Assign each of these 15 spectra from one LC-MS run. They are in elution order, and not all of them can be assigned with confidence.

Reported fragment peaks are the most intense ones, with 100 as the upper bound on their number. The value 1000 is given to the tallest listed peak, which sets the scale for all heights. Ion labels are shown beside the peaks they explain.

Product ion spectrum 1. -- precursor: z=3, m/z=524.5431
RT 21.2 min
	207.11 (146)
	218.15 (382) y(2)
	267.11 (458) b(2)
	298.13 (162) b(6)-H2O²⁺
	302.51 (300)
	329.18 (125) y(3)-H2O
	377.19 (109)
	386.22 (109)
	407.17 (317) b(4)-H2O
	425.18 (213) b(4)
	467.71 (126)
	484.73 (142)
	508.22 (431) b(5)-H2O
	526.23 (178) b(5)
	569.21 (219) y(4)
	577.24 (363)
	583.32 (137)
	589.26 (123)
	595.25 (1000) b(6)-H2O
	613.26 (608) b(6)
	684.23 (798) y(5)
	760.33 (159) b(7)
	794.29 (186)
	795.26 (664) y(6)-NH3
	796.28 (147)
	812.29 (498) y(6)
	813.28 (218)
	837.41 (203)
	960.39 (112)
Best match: HEGTTSFQDC[Cysteinyl]EAK
Chance of being right: 0.90
Modifications: cysteinylation on C10
Elemental formula: C62H94N18O26S2
Mass error: +3.0 ppm
Intensity explained: 72%
Bond coverage: 8 of 12
Protein's organism: Homo sapiens
Residues whose order the peaks leave open: H1-E2, G3-T4, C10-E11, A12-K13

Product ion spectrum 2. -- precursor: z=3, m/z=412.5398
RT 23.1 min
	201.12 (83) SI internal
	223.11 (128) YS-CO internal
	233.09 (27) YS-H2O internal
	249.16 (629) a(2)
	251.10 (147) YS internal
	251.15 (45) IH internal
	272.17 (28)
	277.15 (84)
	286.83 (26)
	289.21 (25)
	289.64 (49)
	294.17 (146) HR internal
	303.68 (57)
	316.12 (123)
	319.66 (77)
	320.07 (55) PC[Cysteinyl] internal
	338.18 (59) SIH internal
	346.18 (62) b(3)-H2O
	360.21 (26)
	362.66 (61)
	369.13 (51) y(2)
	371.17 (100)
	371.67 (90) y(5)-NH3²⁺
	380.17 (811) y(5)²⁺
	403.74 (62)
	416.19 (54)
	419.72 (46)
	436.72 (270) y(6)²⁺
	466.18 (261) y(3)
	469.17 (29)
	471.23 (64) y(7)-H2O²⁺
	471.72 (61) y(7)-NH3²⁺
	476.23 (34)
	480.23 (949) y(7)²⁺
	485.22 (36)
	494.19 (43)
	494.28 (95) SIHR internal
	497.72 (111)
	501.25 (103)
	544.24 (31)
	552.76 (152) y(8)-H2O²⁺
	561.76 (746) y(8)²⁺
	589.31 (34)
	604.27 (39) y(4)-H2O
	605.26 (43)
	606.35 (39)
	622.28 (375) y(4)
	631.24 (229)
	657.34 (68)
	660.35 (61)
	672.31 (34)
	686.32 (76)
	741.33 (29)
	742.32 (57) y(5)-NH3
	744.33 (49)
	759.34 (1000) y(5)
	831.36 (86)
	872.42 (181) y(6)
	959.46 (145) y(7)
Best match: LYSIHRPC[Cysteinyl]K
Chance of being right: 0.90
Modifications: cysteinylation on C8
Elemental formula: C53H86N16O14S2
Mass error: +2.0 ppm
Intensity explained: 77%
Bond coverage: 7 of 8
Protein's organism: Homo sapiens
Residues whose order the peaks leave open: C8-K9

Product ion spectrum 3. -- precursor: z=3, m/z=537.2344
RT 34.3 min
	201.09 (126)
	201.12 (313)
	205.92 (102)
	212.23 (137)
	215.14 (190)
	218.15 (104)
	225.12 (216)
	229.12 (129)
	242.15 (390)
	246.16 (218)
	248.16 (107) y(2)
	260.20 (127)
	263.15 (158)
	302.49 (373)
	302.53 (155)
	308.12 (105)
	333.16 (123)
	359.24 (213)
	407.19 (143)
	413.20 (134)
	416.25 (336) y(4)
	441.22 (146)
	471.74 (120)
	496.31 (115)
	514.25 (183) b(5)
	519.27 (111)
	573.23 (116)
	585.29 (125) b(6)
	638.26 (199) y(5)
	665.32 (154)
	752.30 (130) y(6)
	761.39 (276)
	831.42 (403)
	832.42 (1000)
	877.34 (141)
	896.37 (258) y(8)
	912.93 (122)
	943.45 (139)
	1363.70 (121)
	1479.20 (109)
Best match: TPSLDAEGSNC[Cysteinyl]PATK
Chance of being right: 0.90
Modifications: cysteinylation on C11
Elemental formula: C63H104N18O27S2
Mass error: +3.3 ppm
Intensity explained: 17%
Bond coverage: 7 of 14
Protein's organism: Homo sapiens
Residues whose order the peaks leave open: T1-D5, G8-S9, P12-A13, T14-K15

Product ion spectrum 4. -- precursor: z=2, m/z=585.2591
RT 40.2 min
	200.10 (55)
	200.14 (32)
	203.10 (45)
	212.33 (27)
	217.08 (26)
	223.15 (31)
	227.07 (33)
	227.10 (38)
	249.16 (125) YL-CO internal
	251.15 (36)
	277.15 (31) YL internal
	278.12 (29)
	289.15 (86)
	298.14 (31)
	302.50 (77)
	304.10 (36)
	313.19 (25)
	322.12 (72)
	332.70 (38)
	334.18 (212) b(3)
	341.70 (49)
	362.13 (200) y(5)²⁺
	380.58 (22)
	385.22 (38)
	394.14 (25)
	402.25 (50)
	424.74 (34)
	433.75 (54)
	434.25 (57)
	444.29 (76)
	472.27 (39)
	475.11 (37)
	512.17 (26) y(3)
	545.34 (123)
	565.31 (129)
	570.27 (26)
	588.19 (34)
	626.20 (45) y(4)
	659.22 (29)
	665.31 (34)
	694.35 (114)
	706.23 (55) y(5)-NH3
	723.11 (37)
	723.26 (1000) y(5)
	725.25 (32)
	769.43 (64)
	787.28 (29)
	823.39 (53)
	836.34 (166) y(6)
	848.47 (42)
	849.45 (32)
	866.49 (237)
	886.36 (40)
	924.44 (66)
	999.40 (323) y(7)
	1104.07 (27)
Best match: AVYLPNC[Cysteinyl]DR
Chance of being right: 0.85
Modifications: cysteinylation on C7
Elemental formula: C48H76N14O16S2
Mass error: +2.7 ppm
Intensity explained: 48%
Bond coverage: 5 of 8
Protein's organism: Homo sapiens
Residues whose order the peaks leave open: A1-V2, C7-R9

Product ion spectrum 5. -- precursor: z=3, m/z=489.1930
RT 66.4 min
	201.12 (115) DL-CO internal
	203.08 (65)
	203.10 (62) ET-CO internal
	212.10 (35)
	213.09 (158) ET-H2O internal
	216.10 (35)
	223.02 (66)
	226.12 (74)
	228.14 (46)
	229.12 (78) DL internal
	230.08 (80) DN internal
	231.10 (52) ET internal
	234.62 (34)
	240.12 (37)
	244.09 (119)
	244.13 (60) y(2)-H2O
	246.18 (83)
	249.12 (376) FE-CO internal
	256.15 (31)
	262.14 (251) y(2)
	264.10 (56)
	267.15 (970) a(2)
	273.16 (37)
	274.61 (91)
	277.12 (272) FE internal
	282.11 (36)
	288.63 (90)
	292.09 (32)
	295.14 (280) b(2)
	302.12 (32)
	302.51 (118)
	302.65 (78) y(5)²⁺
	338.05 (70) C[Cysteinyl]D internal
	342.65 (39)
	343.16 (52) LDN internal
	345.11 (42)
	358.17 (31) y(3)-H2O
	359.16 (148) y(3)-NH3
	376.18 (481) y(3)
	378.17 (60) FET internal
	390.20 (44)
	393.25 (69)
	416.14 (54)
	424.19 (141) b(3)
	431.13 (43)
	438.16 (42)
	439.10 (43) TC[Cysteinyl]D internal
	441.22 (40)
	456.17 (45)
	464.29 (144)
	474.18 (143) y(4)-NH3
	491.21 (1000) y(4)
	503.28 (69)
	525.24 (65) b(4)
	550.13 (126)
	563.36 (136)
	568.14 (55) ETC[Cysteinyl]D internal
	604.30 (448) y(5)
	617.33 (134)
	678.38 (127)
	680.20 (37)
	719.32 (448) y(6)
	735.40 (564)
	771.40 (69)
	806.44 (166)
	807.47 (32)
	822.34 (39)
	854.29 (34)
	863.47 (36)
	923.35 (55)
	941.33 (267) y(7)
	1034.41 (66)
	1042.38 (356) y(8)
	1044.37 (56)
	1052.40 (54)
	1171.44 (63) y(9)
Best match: FFETC[Cysteinyl]DLDNDK
Chance of being right: 0.90
Modifications: cysteinylation on C5
Elemental formula: C61H88N14O24S2
Mass error: +2.3 ppm
Intensity explained: 66%
Bond coverage: 8 of 10
Protein's organism: Homo sapiens
Residues whose order the peaks leave open: D10-K11

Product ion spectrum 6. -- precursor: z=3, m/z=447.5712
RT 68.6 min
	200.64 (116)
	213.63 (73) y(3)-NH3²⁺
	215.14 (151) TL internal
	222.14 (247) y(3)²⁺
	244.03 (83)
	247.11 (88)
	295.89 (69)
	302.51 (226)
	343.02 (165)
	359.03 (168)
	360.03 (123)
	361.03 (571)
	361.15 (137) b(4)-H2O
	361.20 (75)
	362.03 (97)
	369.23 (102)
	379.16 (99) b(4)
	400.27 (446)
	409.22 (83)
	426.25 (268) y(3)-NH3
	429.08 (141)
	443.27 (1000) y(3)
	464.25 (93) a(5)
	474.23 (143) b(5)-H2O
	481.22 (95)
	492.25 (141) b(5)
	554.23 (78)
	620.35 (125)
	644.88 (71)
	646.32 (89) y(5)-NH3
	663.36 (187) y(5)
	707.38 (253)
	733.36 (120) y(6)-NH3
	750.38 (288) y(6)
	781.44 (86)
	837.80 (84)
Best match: GGYTLVSGYPK[Carbamyl]R
Chance of being right: 0.40

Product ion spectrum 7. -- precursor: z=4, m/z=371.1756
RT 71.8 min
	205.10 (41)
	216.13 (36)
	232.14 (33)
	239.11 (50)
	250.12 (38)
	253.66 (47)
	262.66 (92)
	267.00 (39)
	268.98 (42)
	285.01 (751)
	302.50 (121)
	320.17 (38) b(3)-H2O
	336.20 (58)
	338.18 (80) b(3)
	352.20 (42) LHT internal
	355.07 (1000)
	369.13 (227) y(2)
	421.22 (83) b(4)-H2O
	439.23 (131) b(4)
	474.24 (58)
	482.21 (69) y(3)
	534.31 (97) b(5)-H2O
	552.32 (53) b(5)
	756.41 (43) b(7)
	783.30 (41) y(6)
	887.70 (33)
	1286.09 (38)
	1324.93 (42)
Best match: SLHTLFGDELC[Cysteinyl]K
Chance of being right: 0.90
Modifications: cysteinylation on C11
Elemental formula: C63H100N16O21S2
Mass error: +2.9 ppm
Intensity explained: 26%
Bond coverage: 7 of 11
Protein's organism: Bos taurus
Residues whose order the peaks leave open: S1-H3, D8-E9, C11-K12

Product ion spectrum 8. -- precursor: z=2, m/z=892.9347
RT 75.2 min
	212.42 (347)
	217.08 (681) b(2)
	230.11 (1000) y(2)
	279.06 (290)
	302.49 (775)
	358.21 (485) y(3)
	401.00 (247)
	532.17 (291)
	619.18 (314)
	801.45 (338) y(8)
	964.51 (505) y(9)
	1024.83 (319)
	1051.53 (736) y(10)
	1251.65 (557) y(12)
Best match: SEDTTSLSYTATGLKPN
Chance of being right: 0.90
Modifications: none
Elemental formula: C75H121N19O31
Mass error: +4.1 ppm
Intensity explained: 62%
Bond coverage: 7 of 16
Protein's organism: Homo sapiens
Residues whose order the peaks leave open: S1-E2, D3-T5, S6-L7, T10-L14, P16-N17

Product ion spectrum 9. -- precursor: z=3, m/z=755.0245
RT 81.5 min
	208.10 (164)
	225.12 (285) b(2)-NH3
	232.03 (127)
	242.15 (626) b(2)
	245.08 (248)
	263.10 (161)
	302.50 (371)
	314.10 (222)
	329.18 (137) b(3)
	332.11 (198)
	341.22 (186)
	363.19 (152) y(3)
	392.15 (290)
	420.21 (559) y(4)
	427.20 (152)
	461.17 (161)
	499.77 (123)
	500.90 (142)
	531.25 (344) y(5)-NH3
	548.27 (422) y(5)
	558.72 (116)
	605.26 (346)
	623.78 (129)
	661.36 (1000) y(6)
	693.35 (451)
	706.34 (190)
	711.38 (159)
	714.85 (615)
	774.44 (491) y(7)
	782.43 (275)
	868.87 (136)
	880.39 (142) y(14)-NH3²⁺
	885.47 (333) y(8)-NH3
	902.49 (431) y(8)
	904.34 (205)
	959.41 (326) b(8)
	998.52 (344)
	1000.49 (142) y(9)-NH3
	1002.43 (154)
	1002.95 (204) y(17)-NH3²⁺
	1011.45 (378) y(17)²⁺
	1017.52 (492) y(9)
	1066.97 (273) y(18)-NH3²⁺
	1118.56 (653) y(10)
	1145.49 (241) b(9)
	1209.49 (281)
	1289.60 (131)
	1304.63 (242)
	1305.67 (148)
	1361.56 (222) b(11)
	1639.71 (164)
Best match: LQSGTHC[Cysteinyl]LWTDQLLQGSEK
Chance of being right: 0.85
Modifications: cysteinylation on C7
Elemental formula: C95H151N27O33S2
Mass error: +4.8 ppm
Intensity explained: 54%
Bond coverage: 11 of 18
Protein's organism: Homo sapiens
Residues whose order the peaks leave open: L1-Q2, G4-L8, S17-K19

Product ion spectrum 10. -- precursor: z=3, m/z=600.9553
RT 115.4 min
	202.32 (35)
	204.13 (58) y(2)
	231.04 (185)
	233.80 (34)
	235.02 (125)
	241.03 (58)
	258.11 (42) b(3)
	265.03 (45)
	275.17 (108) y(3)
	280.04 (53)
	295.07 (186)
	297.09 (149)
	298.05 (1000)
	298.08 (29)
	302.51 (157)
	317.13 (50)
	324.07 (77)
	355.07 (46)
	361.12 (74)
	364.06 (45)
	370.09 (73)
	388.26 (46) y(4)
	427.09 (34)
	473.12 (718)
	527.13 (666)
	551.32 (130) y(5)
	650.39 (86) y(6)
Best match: GEADAMSLDGGFVYIAGK
Chance of being right: 0.90
Modifications: none
Elemental formula: C79H121N19O27S
Mass error: +2.3 ppm
Intensity explained: 11%
Bond coverage: 6 of 17
Protein's organism: Homo sapiens
Residues whose order the peaks leave open: G1-A3, D4-F12, G17-K18

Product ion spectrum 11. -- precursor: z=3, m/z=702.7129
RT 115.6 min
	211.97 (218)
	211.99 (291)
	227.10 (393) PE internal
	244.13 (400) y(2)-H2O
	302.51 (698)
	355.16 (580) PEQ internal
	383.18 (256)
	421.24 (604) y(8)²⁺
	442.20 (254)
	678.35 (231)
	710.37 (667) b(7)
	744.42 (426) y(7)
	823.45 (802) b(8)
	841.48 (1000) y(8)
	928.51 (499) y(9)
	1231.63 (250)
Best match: LPEAEGLLPEQSPAGLLQDK isolated at M+1
Chance of being right: 0.90
Modifications: none
Elemental formula: C93H153N23O32
Intensity explained: 71%
Bond coverage: 5 of 19
Protein's organism: Homo sapiens
Residues whose order the peaks leave open: L1-L7, P9-Q11, A14-K20

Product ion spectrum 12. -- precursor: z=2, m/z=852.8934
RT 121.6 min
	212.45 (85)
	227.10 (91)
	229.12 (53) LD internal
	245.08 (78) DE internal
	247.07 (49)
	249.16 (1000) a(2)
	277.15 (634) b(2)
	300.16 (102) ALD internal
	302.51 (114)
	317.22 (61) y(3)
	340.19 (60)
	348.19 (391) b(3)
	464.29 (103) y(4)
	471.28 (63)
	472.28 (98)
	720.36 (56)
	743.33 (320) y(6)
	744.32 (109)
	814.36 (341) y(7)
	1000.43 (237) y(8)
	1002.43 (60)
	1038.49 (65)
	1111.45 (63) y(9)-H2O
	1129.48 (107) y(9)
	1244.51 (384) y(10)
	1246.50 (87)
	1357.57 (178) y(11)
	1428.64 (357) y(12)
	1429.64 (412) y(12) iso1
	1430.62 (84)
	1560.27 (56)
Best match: YIALDEWAGC[Cysteinyl]FGIK
Chance of being right: 0.90
Modifications: cysteinylation on C10
Elemental formula: C78H113N17O22S2
Mass error: +2.1 ppm
Intensity explained: 82%
Bond coverage: 9 of 13
Protein's organism: Homo sapiens
Residues whose order the peaks leave open: Y1-I2, G9-C10, G12-K14

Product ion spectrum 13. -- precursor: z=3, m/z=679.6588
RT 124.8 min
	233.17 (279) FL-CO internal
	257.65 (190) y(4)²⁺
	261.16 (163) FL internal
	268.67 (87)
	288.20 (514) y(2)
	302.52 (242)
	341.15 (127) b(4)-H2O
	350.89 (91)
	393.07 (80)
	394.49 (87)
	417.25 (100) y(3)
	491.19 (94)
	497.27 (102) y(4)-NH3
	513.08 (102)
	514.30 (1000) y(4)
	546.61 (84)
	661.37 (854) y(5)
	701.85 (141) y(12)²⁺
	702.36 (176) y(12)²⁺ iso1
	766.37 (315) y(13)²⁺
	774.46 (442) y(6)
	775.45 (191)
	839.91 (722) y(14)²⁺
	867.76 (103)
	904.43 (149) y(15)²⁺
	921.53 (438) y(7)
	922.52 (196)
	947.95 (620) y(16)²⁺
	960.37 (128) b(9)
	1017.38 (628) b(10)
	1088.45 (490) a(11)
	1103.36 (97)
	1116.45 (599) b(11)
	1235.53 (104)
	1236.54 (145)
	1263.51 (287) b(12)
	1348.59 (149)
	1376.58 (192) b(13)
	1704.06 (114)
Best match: AASEFESSEGVFLFPELR with a sodium ion in place of a proton (+21.982 Da); the site is not settled
Chance of being right: 0.90
Protein's organism: Homo sapiens

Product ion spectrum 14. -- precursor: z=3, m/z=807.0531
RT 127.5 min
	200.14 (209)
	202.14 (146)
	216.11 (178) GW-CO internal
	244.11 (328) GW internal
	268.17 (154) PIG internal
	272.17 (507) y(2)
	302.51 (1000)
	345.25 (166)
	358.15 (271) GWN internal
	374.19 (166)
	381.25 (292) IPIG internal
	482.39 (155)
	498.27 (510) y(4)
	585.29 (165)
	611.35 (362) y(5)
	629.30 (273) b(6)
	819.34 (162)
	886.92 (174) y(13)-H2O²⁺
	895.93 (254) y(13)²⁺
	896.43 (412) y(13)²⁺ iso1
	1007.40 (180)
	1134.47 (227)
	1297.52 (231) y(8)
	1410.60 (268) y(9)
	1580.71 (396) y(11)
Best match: SAGWNIPIGLLYC[Glutathione]DLPEPR
Chance of being right: 0.40

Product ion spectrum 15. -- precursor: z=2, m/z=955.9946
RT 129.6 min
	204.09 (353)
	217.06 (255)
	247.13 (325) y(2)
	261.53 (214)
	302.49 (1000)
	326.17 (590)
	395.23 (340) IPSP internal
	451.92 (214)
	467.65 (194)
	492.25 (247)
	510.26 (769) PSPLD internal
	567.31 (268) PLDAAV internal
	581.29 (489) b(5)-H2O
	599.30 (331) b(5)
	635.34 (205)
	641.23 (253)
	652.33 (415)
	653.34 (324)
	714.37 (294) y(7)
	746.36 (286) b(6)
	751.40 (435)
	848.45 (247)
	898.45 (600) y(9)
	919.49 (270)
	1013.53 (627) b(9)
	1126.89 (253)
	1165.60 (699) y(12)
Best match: LLQDEFPGIPSPLDAAVE
Chance of being right: 0.90
Modifications: none
Elemental formula: C87H135N19O29
Mass error: +3.8 ppm
Intensity explained: 48%
Bond coverage: 5 of 17
Protein's organism: Homo sapiens
Residues whose order the peaks leave open: L1-E5, P7-I9, P10-S11, P12-A16, V17-E18

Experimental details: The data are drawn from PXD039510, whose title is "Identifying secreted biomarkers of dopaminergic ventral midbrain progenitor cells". The origin of the sample is Homo sapiens. Experimental condition: method: label-free LC-MS/MS, Q Exactive HF-X. Proteins were digested with trypsin. Fragmentation method: HCD.